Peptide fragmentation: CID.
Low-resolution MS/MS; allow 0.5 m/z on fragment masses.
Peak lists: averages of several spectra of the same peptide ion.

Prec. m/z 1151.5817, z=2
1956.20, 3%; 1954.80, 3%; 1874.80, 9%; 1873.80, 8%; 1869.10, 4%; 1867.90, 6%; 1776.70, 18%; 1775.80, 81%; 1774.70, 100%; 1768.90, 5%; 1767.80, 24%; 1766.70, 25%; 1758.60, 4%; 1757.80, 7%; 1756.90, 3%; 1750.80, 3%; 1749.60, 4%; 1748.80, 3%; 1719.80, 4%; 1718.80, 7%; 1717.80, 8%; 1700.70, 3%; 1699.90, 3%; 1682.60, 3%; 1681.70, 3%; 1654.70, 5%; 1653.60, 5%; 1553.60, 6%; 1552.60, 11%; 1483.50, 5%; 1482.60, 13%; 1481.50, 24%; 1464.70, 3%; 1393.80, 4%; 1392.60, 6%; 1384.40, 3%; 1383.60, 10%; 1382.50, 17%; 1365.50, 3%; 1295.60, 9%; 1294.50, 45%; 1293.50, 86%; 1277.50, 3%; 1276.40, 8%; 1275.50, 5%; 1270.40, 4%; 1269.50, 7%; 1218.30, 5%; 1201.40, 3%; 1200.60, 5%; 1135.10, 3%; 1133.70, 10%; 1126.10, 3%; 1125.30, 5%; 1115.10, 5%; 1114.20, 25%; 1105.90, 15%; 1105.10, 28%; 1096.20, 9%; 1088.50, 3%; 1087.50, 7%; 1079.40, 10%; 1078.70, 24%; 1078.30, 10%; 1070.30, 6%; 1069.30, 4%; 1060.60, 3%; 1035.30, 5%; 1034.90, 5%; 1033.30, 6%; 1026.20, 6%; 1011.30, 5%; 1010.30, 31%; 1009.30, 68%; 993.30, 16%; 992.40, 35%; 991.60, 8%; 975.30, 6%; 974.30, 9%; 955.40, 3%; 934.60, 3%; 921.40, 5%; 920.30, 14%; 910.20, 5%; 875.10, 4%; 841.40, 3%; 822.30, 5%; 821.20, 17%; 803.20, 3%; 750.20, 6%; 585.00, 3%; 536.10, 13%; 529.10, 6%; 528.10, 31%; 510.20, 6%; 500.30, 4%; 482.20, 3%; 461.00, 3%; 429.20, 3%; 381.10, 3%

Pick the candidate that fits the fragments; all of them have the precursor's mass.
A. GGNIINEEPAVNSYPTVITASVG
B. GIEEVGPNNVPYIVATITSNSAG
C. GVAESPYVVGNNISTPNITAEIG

The answer is B, GIEEVGPNNVPYIVATITSNSAG.

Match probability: 99%
Ions assigned:
536.10,y6
750.20,y8 +TI
821.20,y9 +A
920.30,y10 +V
1033.30,y11 +I
1293.50,y13 +PY
1392.60,y14 +V
1717.80,y17 +PNN
1774.70,y18 +G
1873.80,y19 +V
528.10,b5
585.00,b6 +G
910.20,b9 +PNN
1009.30,b10 +V
1269.50,b12 +PY
1382.50,b13 +I
1481.50,b14 +V
1552.60,b15 +A
1653.60,b16 +T
1766.70,b17 +I
1867.90,b18 +T
1954.80,b19 +S
803.20,y9-18
1275.50,y13-18
1276.40,y13-17
1700.70,y17-17
510.20,b5-18
992.40,b10-17
1365.50,b13-17
1748.80,b17-18
529.10,b5 isotope
822.30,y9 isotope
921.40,y10 isotope
993.30,b10-17 isotope
1010.30,b10 isotope
1270.40,b12 isotope
1277.50,y13-17 isotope
1294.50,y13 isotope
1383.60,b13 isotope
1482.60,b14 isotope
1553.60,b15 isotope
1654.70,b16 isotope
1718.80,y17 isotope
1767.80,b17 isotope
1775.80,y18 isotope
1869.10,b18 isotope
1874.80,y19 isotope